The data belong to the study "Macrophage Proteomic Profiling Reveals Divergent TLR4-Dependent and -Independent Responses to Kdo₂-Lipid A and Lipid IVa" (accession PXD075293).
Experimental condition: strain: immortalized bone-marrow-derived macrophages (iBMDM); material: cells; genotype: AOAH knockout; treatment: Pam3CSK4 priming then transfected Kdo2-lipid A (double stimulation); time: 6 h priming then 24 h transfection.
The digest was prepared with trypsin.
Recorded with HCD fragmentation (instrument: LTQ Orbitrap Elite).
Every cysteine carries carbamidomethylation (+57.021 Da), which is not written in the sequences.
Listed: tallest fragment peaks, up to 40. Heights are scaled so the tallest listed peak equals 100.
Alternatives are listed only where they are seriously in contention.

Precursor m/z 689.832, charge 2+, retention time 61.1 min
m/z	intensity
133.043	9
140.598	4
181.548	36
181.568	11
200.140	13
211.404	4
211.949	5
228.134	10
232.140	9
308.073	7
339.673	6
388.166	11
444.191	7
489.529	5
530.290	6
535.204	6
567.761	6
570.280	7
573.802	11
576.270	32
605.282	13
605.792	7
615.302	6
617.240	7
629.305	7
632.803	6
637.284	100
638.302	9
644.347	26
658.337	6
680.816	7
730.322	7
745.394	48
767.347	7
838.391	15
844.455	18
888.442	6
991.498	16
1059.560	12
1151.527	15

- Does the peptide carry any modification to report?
  Yes; oxidation on M4.

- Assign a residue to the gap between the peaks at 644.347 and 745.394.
  Between the peaks lies a gap of 101.047, matching threonine (T), for which the residue mass is 101.048.

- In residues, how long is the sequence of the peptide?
  13 amino acid residues.

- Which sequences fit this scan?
  NLCM(ox)VTGGANLGR
How sure: 99%

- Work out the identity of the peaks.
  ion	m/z
imm(C(cam))	133.043
a(2)	200.140
b(2)	228.134
y(2)	232.140
CM(ox) internal	308.073
b(3)	388.166
b(4)	535.204
y(11)-NH3 2+	567.761
y(11) 2+	576.270
b(5)-NH3	617.240
y(12) 2+	632.803
y(7)	644.347
prec-H2O 2+	680.816
y(8)	745.394
y(9)	844.455
y(10)	991.498
y(11)	1151.527

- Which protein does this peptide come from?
  Small ribosomal subunit protein eS4 (Rps4x, P62702), residues 179 to 191; it is shared, with other genes numbering 1.

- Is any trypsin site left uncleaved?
  None were missed.

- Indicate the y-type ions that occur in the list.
  y2, y7, y8, y9, y10, y11 and y12.

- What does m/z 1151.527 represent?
  Peak m/z 1151.527 -> y(11): the last 11 residues (CMVTGGANLGR), charge 1+.